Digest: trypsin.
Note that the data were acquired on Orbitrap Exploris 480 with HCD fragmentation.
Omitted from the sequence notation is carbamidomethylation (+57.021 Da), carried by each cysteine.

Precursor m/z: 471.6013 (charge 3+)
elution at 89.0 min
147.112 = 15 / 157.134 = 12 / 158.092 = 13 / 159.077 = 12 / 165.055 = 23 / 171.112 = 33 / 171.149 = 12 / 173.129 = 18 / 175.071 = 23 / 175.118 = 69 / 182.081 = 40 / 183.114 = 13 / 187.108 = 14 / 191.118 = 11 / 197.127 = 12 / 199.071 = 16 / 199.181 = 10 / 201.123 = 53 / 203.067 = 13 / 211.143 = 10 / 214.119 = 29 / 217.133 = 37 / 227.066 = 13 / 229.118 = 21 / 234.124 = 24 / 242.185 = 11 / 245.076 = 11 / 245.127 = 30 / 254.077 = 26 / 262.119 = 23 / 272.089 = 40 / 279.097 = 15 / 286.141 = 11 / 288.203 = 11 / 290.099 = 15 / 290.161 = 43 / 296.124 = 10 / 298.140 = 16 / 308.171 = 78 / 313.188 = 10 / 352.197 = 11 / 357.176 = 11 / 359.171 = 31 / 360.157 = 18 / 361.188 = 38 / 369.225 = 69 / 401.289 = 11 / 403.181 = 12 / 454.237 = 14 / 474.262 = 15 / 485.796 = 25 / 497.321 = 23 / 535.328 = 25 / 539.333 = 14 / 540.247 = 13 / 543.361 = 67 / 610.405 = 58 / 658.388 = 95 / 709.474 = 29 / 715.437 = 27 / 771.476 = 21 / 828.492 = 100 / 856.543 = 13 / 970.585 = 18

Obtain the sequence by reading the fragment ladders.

The precursor has m/z 471.6013 and charge 3+, which gives a neutral mass of 1411.782 Da.

The y series goes from the C-terminus, and its starting value is water plus a proton (19.018):
y1 175.118: +156.100 = R
y3 369.225: +194.107 = possibly P + P
y4 497.321: +128.096 = K
y5 610.405: +113.084 = L/I
y6 709.474: +99.069 = V
y7 856.543: +147.069 = F
y8 970.585: +114.042 = N
The gap from the last y ion to the whole peptide (MH+) is 442.20, which corresponds to an unassigned stretch

Combined: (442.20 Da)NFVLK(194.107 Da)R. These steps give only the mass of each gap. Leu and Ile weigh the same, so both are written L.

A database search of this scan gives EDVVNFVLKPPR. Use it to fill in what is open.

442.20 = EDVV (calculated 442.206)
194.107 = PP (calculated 194.106)
Its calculated mass is 1411.782 Da, and the precursor gives 1411.782.

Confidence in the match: 0.99
Identified fragments: 175.118: y1, 369.225: y3, 497.321: y4, 610.405: y5, 709.474: y6, 856.543: y7, 970.585: y8, 485.796: y8(2+), 535.328: y9(2+), 245.076: b2, 158.092: y1-NH3, 352.197: y3-NH3, 227.066: b2-H2O, 313.188: int VVN, 361.188: int VNF
Apparently also in the isolation window: LGLDAAILR, charge 2, m/z 471.29; its peaks: 171.112: b2, 288.203: y2, 401.289: y3, 543.361: y5, 658.388: y6, 771.476: y7, 828.492: y8